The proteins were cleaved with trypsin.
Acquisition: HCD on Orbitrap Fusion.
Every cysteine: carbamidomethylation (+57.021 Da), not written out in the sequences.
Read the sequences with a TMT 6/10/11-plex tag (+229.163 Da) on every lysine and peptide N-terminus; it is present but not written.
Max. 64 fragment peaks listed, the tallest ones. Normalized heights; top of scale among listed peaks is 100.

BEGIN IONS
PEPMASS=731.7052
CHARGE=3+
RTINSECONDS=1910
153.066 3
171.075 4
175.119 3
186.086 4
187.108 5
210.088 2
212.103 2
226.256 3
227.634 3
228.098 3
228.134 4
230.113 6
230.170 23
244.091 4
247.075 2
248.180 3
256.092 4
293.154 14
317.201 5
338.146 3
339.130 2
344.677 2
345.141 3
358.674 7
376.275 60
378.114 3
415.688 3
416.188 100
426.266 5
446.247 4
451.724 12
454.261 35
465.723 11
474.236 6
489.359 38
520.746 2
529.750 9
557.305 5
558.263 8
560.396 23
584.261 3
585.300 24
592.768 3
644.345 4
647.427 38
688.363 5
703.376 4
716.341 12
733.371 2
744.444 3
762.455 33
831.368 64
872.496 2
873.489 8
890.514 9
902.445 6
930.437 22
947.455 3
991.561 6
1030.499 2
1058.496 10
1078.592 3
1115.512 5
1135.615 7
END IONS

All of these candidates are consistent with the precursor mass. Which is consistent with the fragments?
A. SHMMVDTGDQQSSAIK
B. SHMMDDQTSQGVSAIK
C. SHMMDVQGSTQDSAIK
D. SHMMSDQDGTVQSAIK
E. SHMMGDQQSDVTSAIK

C; SHMMDVQGSTQDSAIK. Matched fragment ions of the b and y series: 13 for A, 13 for B, 24 for C, 11 for D and 11 for E.

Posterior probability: 0.99
Ions assigned: 416.188 b5(2+); 831.368 b5; 376.275 y1; 489.359 y2; 647.427 y4; 454.261 b2; 762.455 y5; 585.300 b3; 230.170 tag ion; 560.396 y3; 930.437 b6; 293.154 b3(2+); 716.341 b4; 465.723 b6(2+); 1058.496 b7; 890.514 y6; 529.750 b7(2+); 558.263 b8(2+); 873.489 y6-17; 358.674 b4(2+); 1135.615 y9; 991.561 y7; 902.445 a6; 230.113 int. TQ; 1115.512 b8; 557.305 a3; 317.201 b1; 426.266 a2; 244.091 int. QD; 186.086 int. QG; 228.134 int. VQ; 1078.592 y8; 744.444 y5-18; 592.768 b9-18(2+); 378.114 int. MMD; 345.141 int. TQD; 227.634 b2(2+); 212.103 int. TQ-18; 1030.499 a7; 520.746 b7-18(2+); 247.075 int. MD; 872.496 y6-18